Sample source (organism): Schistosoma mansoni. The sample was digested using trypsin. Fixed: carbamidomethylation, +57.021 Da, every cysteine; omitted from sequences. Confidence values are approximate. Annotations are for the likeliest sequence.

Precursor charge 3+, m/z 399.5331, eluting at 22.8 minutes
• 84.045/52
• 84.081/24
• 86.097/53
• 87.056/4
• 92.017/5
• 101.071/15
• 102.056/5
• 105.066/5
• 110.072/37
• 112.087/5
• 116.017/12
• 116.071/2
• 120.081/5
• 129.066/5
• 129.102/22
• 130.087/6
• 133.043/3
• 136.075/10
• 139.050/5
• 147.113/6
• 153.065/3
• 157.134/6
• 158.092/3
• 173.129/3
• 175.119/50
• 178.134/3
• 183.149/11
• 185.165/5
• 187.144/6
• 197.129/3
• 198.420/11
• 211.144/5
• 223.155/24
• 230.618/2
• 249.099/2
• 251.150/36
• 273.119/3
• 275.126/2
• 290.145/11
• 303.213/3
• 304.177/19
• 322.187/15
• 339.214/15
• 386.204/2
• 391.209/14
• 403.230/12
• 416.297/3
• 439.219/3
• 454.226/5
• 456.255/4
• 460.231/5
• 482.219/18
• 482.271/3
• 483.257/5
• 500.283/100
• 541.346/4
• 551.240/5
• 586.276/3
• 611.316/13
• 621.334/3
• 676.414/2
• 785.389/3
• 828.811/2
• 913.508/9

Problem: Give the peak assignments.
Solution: 175.119 y1; 290.145 y2; 403.230 y3; 500.283 y4; 251.150 b2; 322.187 b3; 482.219 b4; 454.226 b8(2+); 158.092 y1-NH3; 273.119 y2-NH3; 386.204 y3-NH3; 482.271 y4-H2O; 483.257 y4-NH3; 611.316 y5-NH3; 304.177 b3-H2O; 551.240 b5-H2O; 223.155 a2; 183.149 int PL-CO; 211.144 int PL; 84.045 imm Q-NH3; 86.097 imm L/I; 101.071 imm Q; 110.072 imm H; 112.087 imm R-NH3; 133.043 imm C(cam)

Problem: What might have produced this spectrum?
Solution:
* HIACSQPLDR | firm, 99%

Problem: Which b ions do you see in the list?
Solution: b2, b3, b4 and b8.

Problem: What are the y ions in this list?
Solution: y1, y2, y3 and y4.

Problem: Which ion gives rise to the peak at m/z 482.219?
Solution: Ion: b4. m/z: 482.219. Corresponds to the first 4 residues (HIAC), charge 1+.

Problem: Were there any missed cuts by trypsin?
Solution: There are none.